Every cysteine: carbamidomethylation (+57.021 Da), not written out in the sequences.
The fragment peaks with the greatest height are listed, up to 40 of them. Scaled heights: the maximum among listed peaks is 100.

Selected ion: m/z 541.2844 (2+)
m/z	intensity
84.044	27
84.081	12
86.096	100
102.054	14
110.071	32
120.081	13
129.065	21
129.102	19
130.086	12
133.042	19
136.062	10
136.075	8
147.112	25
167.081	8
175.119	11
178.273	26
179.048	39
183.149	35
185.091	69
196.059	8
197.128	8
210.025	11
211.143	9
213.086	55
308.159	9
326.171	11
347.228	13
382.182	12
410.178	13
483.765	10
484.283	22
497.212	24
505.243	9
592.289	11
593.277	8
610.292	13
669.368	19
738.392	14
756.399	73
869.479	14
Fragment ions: 86.096 immonium L/I; 756.399 y7; 185.091 a2; 213.086 b2; 183.149 int. PL-CO; 110.071 immonium H; 147.112 y1; 484.283 y4; 669.368 y6; 129.102 y1-H2O; 738.392 y7-H2O; 869.479 y8; 410.178 int. SANH; 347.228 y3; 84.081 immonium K-NH3; 130.086 y1-NH3; 326.171 b3; 483.765 y9(2+); 211.143 int. PL; 308.159 b3-H2O
Shortlist:
* DPLSANHSLK, near certain
Mods: none
Molecular formula: C46H76N14O16
Share of listed intensity explained: 65%
Backbone bonds with an ion: 7 of 9
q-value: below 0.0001
Neutral mass: 1080.554 Da
Residues whose order the peaks leave open: A5-N6, S8-L9

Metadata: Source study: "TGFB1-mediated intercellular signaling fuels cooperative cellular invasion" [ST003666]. The sample comes from Homo sapiens. Sample details: material: conditioned medium; strain: leader subpopulation. Proteolysis: trypsin. Measured on Thermo Orbitrap Fusion Lumos Tribrid (HCD).